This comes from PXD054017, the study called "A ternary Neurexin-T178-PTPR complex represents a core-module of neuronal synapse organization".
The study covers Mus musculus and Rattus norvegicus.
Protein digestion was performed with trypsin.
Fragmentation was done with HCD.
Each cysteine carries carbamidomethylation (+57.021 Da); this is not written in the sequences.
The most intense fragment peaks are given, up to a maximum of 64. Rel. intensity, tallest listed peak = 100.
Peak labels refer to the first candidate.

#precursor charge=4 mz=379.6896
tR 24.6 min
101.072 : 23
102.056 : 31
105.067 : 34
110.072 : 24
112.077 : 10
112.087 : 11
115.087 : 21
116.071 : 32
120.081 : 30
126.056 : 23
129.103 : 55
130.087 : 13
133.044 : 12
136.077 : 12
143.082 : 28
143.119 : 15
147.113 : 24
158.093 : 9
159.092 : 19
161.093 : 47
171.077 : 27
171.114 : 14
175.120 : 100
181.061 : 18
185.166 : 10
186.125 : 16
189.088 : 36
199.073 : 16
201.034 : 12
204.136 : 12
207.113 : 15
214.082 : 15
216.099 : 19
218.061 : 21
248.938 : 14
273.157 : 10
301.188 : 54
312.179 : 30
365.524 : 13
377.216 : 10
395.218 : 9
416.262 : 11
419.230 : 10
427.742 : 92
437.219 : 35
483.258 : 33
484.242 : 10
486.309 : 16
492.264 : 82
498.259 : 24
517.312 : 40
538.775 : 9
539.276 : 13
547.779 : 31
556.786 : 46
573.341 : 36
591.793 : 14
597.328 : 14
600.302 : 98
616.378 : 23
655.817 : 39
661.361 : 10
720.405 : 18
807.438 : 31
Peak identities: y1 175.120; y2 312.179; y3 498.259; y4 597.328; y5++ 377.216; y6++ 427.742; y7++ 492.264; y8++ 556.786; y9++ 600.302; b2 189.088; y1-NH3 158.093; y6-NH3++ 419.230; y7-H2O++ 483.258; y8-H2O++ 547.779; y9-NH3++ 591.793; y10-NH3++ 655.817; b2-H2O 171.077; a2 161.093; SQ internal 216.099; immonium Q 101.072; immonium E 102.056; immonium H 110.072; immonium R-NH3 112.087; immonium W 159.092
Hits: {"TSQSEETRVWHR": "almost certain"}
Formula: C63H98N22O22; Error: +4.4 ppm; Matched intensity: 52%; Bond coverage: 10 of 11; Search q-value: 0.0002; Measured neutral mass: 1514.729 Da; Order not fixed by the main ion series: T1-S2